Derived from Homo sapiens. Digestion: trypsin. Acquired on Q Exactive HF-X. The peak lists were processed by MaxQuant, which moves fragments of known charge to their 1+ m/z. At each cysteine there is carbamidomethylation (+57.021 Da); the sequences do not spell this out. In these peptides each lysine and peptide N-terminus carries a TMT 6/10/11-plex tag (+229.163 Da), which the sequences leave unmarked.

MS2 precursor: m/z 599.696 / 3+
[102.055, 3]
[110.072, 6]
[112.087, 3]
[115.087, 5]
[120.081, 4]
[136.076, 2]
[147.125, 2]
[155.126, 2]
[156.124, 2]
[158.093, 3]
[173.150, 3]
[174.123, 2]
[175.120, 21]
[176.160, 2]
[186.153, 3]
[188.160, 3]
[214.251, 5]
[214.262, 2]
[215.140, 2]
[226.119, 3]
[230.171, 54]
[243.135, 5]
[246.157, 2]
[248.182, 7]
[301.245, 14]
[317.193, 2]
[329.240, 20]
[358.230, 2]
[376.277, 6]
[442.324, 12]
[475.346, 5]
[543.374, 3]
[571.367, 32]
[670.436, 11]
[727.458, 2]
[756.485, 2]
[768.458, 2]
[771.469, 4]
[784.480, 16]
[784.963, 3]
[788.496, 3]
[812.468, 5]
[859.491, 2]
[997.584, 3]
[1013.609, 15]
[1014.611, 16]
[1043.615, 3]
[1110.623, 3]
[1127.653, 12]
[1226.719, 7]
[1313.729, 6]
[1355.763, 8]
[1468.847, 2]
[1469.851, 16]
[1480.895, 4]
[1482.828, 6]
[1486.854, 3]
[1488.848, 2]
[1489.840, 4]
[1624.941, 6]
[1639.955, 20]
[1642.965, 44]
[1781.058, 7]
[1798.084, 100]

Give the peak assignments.
immonium E 102.055
immonium R-NH3 112.087
y1-NH3 158.093
y1 175.120
cleaved tag 230.171
y2 246.157
a1 301.245
y3 317.193
b1 329.240
b2 442.324
a3 543.374
b3 571.367
b4 670.436
a5 756.485
internal-PQNKA 768.458
y5-NH3 771.469
b5 784.480
y5 788.496
y7 1013.609
y7 isotope 1014.611
y8-NH3 1110.623
y8 1127.653
y9 1226.719
y10 1355.763
y11 1468.847
b9 1480.895

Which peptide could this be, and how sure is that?
VLEVNPQNKAAR (0.99)

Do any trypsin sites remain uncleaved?
Yes: after K9 (1 in all).

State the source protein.
Peptidyl-prolyl cis-trans isomerase FKBP5 (FKBP5, Q13451), residues 377 to 388.

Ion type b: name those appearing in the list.
b1, b2, b3, b4, b5 and b9.

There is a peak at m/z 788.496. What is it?
At m/z 788.496: y5, corresponding to the last 5 residues (NKAAR), charge 1+.